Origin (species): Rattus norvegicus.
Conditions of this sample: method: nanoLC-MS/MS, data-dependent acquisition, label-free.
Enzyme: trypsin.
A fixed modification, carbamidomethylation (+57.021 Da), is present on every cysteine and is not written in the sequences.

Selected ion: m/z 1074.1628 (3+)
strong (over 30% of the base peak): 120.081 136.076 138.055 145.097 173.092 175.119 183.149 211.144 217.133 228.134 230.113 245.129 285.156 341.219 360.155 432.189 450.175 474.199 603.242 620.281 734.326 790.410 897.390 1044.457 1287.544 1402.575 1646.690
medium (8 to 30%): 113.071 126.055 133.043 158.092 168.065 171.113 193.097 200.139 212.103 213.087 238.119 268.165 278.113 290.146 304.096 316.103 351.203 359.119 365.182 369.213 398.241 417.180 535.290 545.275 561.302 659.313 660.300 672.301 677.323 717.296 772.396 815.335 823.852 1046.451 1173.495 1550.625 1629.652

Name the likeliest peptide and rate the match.
- TAGYGINILGMDPLGTPFDNEFYNGLCDR - 99%

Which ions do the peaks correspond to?
immonium F 120.08
immonium C(cam) 133.04
immonium Y 136.08
a2 145.10
y1-NH3 158.09
int(GI) 171.11
b2 173.09
y1 175.12
int(PL-CO) 183.15
int(IN-CO) 200.14
int(PL) 211.14
b3-H2O 212.10
int(DP) 213.09
int(PF-CO) 217.13
int(IN) 228.13
b3 230.11
int(PF) 245.13
int(PLG) 268.17
int(YN) 278.11
int(GIN) 285.16
y2 290.15
int(GMD) 304.10
int(INI) 341.22
int(DNE) 359.12
int(PFD) 360.16
int(PLGT) 369.21
int(GINI) 398.24
int(LGMD) 417.18
b5-H2O 432.19
y3 450.18
int(PFDN) 474.20
b6-H2O 545.28
int(PFDNE) 603.24
y5 620.28
b7-H2O 659.31
b7-NH3 660.30
b7 677.32
y6-NH3 717.30
y6 734.33
b8-H2O 772.40
b8 790.41
y13-NH3++ 815.34
y13++ 823.85
y7 897.39
y8 1044.46
y9 1173.50
y10 1287.54
y11 1402.58
y13-NH3 1629.65
y13 1646.69

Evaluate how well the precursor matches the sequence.
Taking 1074.1620 as the calculated m/z, the error equals +0.8 ppm.